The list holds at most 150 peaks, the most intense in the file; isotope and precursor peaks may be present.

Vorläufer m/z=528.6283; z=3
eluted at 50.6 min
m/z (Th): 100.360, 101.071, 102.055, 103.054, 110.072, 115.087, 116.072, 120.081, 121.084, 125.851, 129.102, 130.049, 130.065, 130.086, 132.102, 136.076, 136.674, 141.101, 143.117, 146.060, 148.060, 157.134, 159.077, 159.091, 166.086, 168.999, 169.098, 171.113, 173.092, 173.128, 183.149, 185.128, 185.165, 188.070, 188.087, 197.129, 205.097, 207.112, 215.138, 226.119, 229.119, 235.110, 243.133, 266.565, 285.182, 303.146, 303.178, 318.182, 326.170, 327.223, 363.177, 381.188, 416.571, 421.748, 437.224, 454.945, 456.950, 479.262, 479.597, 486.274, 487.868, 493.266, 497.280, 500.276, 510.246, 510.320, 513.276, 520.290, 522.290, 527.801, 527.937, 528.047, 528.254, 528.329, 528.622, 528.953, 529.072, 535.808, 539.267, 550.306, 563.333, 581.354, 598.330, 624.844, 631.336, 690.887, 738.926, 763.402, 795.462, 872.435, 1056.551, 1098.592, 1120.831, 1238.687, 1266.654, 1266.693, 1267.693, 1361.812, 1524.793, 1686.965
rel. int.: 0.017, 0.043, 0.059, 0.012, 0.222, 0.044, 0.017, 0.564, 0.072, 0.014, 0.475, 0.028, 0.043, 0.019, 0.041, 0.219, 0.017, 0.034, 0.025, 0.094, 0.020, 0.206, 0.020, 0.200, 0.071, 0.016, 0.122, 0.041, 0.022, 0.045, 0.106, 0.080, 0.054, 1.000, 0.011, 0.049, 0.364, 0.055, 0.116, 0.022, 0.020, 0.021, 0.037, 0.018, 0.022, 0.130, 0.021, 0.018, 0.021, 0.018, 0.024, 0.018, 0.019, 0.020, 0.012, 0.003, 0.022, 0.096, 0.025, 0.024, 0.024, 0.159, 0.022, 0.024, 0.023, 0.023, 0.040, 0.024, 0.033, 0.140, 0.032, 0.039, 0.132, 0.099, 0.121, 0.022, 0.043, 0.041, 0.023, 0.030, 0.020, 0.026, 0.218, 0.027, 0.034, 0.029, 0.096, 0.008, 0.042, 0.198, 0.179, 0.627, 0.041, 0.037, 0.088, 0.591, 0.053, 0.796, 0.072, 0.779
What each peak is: y1 at 205.097 | y2 at 318.182 | y4 at 486.274 | b2 at 171.113 | b8 at 872.435 | b9++ at 493.266 | b10 at 1098.592 | b11++ at 598.330 | b12 at 1266.693 | b12-H2O++ at 624.844 | a2 at 143.117 | immonium H at 110.072 | immonium Y at 136.076 | immonium W at 159.091 | b12 isotope at 1267.693
Best hit: VAYSHTGRIIPAIW
Confidence: 99%
Error: +0.7 ppm
Backbone bonds with an ion: 7 of 13
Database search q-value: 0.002
From protein: Endoplasmic reticulum-Golgi intermediate compartment protein 1 (Ergic1, Q9DC16)
Order not shown by the fragments: V1-A2, Y3-R8

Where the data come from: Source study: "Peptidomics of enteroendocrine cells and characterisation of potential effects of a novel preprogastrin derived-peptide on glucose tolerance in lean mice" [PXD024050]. The sample was obtained from Mus musculus. FACS-sorted cells or tissue homogenised in 6 M guanidine HCl, 80% acetonitrile precipitation, HLB µElution SPE, reduction and alkylation; nano-flow LC-MS/MS on Q Exactive Plus, data-dependent acquisition, PEAKS identification. Keep in mind that nobody digested this sample with a protease before measuring it.